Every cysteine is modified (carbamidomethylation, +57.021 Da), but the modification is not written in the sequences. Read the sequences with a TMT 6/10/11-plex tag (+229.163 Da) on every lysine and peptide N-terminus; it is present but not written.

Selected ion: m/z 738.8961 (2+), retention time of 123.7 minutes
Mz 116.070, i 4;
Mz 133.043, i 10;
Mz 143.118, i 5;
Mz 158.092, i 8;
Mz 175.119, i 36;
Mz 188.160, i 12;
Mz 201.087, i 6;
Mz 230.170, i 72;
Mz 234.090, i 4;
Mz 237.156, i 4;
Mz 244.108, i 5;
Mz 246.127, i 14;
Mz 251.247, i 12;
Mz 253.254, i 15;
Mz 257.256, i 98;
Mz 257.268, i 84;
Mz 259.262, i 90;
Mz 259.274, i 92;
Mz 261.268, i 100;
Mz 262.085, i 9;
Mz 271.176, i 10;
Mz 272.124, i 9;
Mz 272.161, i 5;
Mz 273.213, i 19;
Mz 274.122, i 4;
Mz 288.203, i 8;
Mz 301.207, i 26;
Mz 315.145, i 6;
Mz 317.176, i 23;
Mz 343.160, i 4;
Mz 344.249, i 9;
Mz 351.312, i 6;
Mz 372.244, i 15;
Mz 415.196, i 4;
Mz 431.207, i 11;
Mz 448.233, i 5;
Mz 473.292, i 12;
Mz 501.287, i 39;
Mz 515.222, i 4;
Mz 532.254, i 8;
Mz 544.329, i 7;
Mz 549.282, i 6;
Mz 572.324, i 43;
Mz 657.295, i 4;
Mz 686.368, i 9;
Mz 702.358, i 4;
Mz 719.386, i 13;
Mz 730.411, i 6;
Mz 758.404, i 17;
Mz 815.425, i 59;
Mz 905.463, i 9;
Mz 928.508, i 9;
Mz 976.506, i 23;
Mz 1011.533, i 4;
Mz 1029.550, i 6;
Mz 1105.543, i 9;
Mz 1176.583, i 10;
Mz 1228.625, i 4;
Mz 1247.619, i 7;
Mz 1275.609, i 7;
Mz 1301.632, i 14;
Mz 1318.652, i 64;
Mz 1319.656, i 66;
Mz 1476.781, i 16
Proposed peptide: AAEAWGITCLR 50%; else AAEAWGLTCLR 50%
These differ only by I and L, which have the same mass.
Precursor neutral mass: 1475.778 Da
Annotated peaks (top candidate):
ion	m/z
cleaved tag	230.170
b6	815.425
b4	572.324
b3	501.287
y1	175.119
b1	301.207
y8	976.506
a1	273.213
b5	758.404
precursor	1476.781
b2	372.244
y6	719.386
a3	473.292
y3-17	431.207
y2-17	271.176
imm. C(cam)	133.043
y10	1176.583
b7	928.508
int(AEA)	272.124
a2	344.249
y7	905.463
y9	1105.543
y1-17	158.092
y2	288.203
y4-17	532.254
a4	544.329
int(AWG)	315.145
a5	730.411
b8	1029.550
y4	549.282
int(GIT)	272.161
y3	448.233
y6-17	702.358

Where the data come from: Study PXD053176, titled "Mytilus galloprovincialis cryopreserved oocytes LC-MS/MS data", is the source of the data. Sample source (organism): Mytilus galloprovincialis. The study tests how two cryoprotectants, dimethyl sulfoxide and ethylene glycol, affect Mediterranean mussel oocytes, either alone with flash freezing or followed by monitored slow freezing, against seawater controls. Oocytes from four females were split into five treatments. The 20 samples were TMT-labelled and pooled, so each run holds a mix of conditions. Sample details: material: oocytes; multiplexed conditions: seawater control, DMSO 1.5 M, ethylene glycol 1.5 M, each cryoprotectant with flash freezing or monitored slow freezing; fraction: 6. The sample was digested using trypsin. The measurements were made on LTQ Orbitrap Elite.